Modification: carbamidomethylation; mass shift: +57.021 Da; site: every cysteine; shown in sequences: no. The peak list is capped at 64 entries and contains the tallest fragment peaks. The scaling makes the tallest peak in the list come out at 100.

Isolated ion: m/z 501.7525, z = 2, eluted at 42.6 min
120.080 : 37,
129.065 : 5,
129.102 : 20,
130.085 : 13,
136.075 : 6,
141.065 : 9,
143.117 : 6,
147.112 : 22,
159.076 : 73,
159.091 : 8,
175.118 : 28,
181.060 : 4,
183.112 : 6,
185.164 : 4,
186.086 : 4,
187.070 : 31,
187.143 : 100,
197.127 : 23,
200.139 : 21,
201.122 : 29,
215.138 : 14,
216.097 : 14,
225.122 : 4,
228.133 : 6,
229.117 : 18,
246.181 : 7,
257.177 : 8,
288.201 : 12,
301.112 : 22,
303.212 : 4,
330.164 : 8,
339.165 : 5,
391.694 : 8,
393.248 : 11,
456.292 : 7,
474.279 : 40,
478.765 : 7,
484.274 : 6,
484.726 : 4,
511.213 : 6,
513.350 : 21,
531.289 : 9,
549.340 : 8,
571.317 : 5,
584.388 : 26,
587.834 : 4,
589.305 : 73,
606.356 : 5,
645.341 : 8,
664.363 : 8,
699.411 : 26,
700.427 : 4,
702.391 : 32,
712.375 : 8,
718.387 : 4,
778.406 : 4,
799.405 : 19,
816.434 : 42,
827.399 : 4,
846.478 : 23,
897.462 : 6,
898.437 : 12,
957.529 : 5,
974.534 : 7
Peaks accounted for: y1 175.12, y2 288.20, y3 474.28, y4 589.31, y5 702.39, y6 816.43, b2 187.07, b3 301.11, y6-NH3 799.41, b5-H2O 511.21, a2 159.08, W immonium 159.09
Best candidate: DANIDWLR (99%)
Chemical formula: C44H67N13O14 | Monoisotopic mass: 1001.4930 Da | Mass error: -2.6 ppm | Explained intensity: 38% | Backbone bonds with an ion: 6 of 7 | From protein: Condensin complex subunit dpy-26 (dpy-26, G5EGE9) | Precursor neutral mass: 1001.490 Da | Order taken from the database: D1-A2

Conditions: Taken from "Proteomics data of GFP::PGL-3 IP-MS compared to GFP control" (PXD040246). Sample organism: Caenorhabditis elegans. Enzymatic digestion was performed using trypsin. Fragmentation: HCD; instrument: Orbitrap Exploris 480.